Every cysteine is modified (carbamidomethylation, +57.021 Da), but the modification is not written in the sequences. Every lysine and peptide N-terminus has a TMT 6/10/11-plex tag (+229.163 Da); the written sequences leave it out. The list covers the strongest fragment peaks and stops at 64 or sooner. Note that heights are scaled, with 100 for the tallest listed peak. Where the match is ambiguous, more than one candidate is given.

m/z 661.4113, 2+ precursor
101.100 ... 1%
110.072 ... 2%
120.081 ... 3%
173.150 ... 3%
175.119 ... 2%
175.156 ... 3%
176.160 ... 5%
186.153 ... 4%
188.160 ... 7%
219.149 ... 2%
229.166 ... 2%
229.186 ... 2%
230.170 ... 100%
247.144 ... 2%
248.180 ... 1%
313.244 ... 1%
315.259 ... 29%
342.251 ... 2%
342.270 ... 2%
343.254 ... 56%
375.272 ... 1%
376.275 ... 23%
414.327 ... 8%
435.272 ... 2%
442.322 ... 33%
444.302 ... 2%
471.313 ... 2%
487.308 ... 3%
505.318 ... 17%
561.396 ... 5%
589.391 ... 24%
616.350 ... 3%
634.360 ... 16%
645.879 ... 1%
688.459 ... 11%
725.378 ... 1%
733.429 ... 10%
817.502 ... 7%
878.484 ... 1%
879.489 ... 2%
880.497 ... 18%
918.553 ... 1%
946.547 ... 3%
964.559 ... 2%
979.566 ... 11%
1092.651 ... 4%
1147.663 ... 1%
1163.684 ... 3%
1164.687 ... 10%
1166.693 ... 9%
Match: LVFVEEK
Confidence: 99%
Chemical formula: C57[13C]8H106N10[15N]2O16
Theoretical neutral mass: 1320.8059 Da
Error: +1.6 ppm
Matched intensity: 83%
Cleavages seen: 6 of 6
Protein: Sentrin-specific protease 8 (Senp8, Q9D2Z4)
Protein positions: 147-153
Protein's organism: Mus musculus
Observed mass: 1320.808 Da
Residues the ladder does not order: none
Assignments: immonium F 120.081 | int VF-CO 219.149 | tag ion 230.170 | int VF 247.144 | a1 315.259 | b1 343.254 | y1 376.275 | a2 414.327 | b2 442.322 | y2-H2O 487.308 | y2 505.318 | a3 561.396 | b3 589.391 | y3-H2O 616.350 | y3 634.360 | b4 688.459 | y4 733.429 | b5 817.502 | y5 880.497 | a6 918.553 | b6 946.547 | y6 979.566

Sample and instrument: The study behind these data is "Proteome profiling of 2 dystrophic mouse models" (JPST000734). The material is from Mus musculus. Sample conditions: strain: C57BL/6 background; material: tibialis anterior muscle; health: mixed: healthy and Duchenne muscular dystrophy models; multiplexed genotypes: wild type, mdx, mdx52 (3 mice each); fraction: IEF fraction 59. Proteins were digested with trypsin. Mass spectrometer Q Exactive, fragmentation HCD.